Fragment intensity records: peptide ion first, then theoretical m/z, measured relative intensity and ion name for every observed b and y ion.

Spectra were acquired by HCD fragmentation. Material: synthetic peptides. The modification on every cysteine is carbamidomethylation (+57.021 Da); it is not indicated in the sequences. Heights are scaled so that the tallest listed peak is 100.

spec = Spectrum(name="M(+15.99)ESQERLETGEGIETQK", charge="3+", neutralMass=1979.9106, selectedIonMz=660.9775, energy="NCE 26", msms={147.113: (5, "y1"), 275.171: (1, "y2"), 277.085: (24, "b2"), 364.117: (5, "b3"), 376.219: (7, "y3"), 389.163: (4, "b6^2"), 431.219: (2, "y8^2"), 445.705: (5, "b7^2"), 481.743: (6, "y9^2"), 505.262: (11, "y4"), 510.227: (23, "b8^2"), 560.751: (14, "b9^2"), 589.261: (4, "b10^2"), 618.346: (5, "y5"), 621.218: (1, "b5"), 653.783: (11, "b11^2"), 675.367: (27, "y6"), 680.857: (9, "y12^2"), 682.293: (6, "b12^2"), 745.378: (10, "y13^2"), 777.320: (3, "b6"), 803.357: (1, "b14^2"), 804.410: (9, "y7"), 809.408: (20, "y14^2"), 852.924: (100, "y15^2"), 861.431: (20, "y8"), 890.404: (4, "b7"), 917.445: (17, "y16^2"), 962.479: (20, "y9"), 1019.446: (8, "b8"), 1091.521: (2, "y10")})

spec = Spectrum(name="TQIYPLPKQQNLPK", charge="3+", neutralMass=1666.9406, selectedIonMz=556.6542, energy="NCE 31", msms={147.113: (13, "y1"), 230.114: (85, "b2"), 244.166: (40, "y2"), 343.198: (15, "b3"), 357.250: (3, "y3"), 428.256: (2, "y7^2"), 476.782: (60, "y8^2"), 506.261: (4, "b4"), 533.324: (10, "y9^2"), 581.851: (100, "y10^2"), 599.351: (5, "y5"), 603.314: (2, "b5"), 656.356: (2, "b11^2"), 663.382: (63, "y11^2"), 719.924: (48, "y12^2"), 727.410: (10, "y6"), 783.954: (4, "y13^2"), 855.505: (4, "y7"), 952.557: (46, "y8"), 1065.641: (4, "y9"), 1162.694: (16, "y10")})

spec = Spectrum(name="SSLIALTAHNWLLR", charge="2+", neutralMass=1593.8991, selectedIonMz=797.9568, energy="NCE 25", msms={175.119: (21, "y1"), 288.155: (41, "b3"), 288.203: (3, "y2"), 401.239: (21, "b4"), 401.287: (5, "y3"), 472.277: (38, "b5"), 562.322: (15, "y9^2"), 585.361: (17, "b6"), 587.366: (5, "y4"), 597.841: (35, "y10^2"), 654.383: (33, "y11^2"), 686.408: (11, "b7"), 701.409: (25, "y5"), 710.925: (20, "y12^2"), 838.468: (70, "y6"), 894.504: (11, "b9"), 909.505: (55, "y7"), 1010.553: (100, "y8"), 1123.637: (57, "y9"), 1194.674: (77, "y10"), 1307.758: (16, "y11"), 1420.795: (7, "b13")})

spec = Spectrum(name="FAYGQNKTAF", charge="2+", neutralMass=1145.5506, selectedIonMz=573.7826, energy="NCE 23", msms={166.086: (77, "y1"), 219.113: (67, "b2"), 237.123: (31, "y2"), 338.171: (5, "y3"), 354.687: (2, "y6^2"), 382.176: (20, "b3"), 405.201: (3, "b7^2"), 439.198: (7, "b4"), 455.725: (22, "b8^2"), 464.730: (96, "y8^2"), 466.266: (5, "y4"), 491.243: (40, "b9^2"), 500.248: (10, "y9^2"), 567.256: (8, "b5"), 580.309: (19, "y5"), 681.299: (4, "b6"), 708.367: (13, "y6"), 765.389: (67, "y7"), 809.394: (11, "b7"), 910.442: (40, "b8"), 928.452: (100, "y8"), 981.479: (74, "b9"), 999.489: (19, "y9")})

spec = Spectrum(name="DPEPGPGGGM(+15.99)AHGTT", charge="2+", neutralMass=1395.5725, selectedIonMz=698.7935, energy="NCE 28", msms={213.087: (18, "b2"), 342.130: (35, "b3"), 415.194: (3, "y4"), 439.182: (2, "b4"), 451.195: (10, "y10^2"), 479.706: (8, "y11^2"), 486.231: (1, "y5"), 528.232: (100, "y12^2"), 560.230: (3, "b12^2"), 588.741: (1, "b13^2"), 592.754: (6, "y13^2"), 593.257: (2, "b6"), 639.264: (4, "b14^2"), 641.280: (4, "y14^2"), 690.288: (5, "y7"), 747.309: (3, "y8"), 804.331: (2, "y9"), 901.383: (8, "y10"), 958.405: (6, "y11"), 1055.458: (38, "y12"), 1184.500: (1, "y13")})

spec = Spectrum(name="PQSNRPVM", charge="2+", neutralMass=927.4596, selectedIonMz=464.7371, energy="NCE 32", msms={150.058: (6, "y1"), 226.119: (21, "b2"), 249.127: (2, "y2"), 292.151: (3, "b5^2"), 313.151: (3, "b3"), 340.677: (4, "b6^2"), 346.180: (7, "y3"), 390.212: (5, "b7^2"), 416.211: (2, "y7^2"), 502.281: (3, "y4"), 583.295: (5, "b5"), 616.324: (9, "y5"), 703.356: (100, "y6"), 779.416: (2, "b7"), 831.414: (75, "y7")})

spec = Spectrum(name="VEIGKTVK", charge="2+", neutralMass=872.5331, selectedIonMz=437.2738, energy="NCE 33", msms={147.113: (15, "y1"), 229.118: (63, "b2"), 246.181: (5, "y2"), 266.676: (2, "y5^2"), 323.218: (8, "y6^2"), 342.202: (2, "b3"), 347.229: (18, "y3"), 387.740: (6, "y7^2"), 475.324: (5, "y4"), 532.345: (54, "y5"), 628.366: (8, "b6"), 645.429: (100, "y6"), 774.472: (48, "y7")})

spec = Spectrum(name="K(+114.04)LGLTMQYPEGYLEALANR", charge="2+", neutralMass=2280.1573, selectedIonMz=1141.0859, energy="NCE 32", msms={175.119: (3, "y1"), 289.162: (3, "y2"), 356.229: (8, "b2"), 360.199: (8, "y3"), 413.251: (7, "b3"), 473.283: (4, "y4"), 526.335: (10, "b4"), 544.320: (12, "y5"), 616.817: (1, "y11^2"), 627.382: (7, "b5"), 673.363: (6, "y6"), 698.349: (2, "y12^2"), 758.423: (6, "b6"), 786.447: (6, "y7"), 886.482: (8, "b7"), 949.510: (3, "y8"), 1006.532: (16, "y9"), 1049.545: (13, "b8"), 1135.574: (4, "y10"), 1232.627: (100, "y11"), 1395.690: (38, "y12"), 1523.749: (17, "y13"), 1654.789: (13, "y14"), 1755.837: (16, "y15"), 1868.921: (2, "y16"), 1925.943: (9, "y17")})